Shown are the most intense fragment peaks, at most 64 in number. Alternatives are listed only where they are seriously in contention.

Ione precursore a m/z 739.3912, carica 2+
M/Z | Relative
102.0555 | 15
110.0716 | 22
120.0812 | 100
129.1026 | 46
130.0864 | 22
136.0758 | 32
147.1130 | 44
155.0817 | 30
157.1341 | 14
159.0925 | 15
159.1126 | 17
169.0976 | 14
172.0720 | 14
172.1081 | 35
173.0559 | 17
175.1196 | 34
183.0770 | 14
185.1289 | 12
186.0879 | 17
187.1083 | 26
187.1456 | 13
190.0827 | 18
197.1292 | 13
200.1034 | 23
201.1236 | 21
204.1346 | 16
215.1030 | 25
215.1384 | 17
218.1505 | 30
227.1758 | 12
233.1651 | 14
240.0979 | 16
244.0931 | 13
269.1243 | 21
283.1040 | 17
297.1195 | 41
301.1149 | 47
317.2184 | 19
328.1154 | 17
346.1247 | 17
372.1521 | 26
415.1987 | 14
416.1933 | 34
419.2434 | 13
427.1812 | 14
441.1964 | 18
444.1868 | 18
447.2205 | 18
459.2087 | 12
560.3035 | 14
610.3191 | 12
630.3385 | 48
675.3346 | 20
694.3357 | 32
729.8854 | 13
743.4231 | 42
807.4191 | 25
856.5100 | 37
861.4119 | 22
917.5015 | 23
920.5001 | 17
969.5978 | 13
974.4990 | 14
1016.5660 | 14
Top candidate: QAGGFVDDVSALVAK picked at isotope +1
Chance of being right: 85%
Other possibilities: none
Share of listed intensity explained: 37%
Precursor neutral mass: 1476.768 Da (M+1 peak)
Assigned peaks: 120.0812: imm(F); 129.1026: y1-H2O; 130.0864: y1-NH3; 147.1130: y1; 172.1081: a2; 183.0770: b2-NH3; 186.0879: int. AGG; 200.1034: b2; 201.1236: y2-NH3; 218.1505: y2; 240.0979: b3-NH3; 297.1195: b4-NH3; 317.2184: y3; 444.1868: b5-NH3; 630.3385: y13-H2O 2+; 729.8854: prec-H2O 2+; 917.5015: y9; 1016.5660: y10
Likely interfering peptide: VDETLILGAM[+15.9949]PFR/2 at m/z 739.39, with 175.1196: y1; 215.1030: b2; 419.2434: y3; 694.3357: y6; 807.4191: y7; 920.5001: y8

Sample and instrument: The study's record names Caenorhabditis elegans and Homo sapiens. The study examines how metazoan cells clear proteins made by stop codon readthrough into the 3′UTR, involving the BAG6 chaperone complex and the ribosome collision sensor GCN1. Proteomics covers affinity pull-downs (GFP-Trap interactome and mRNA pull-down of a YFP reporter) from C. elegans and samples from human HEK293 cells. The peptides come from proteins digested with trypsin. Acquisition: HCD on Q Exactive HF.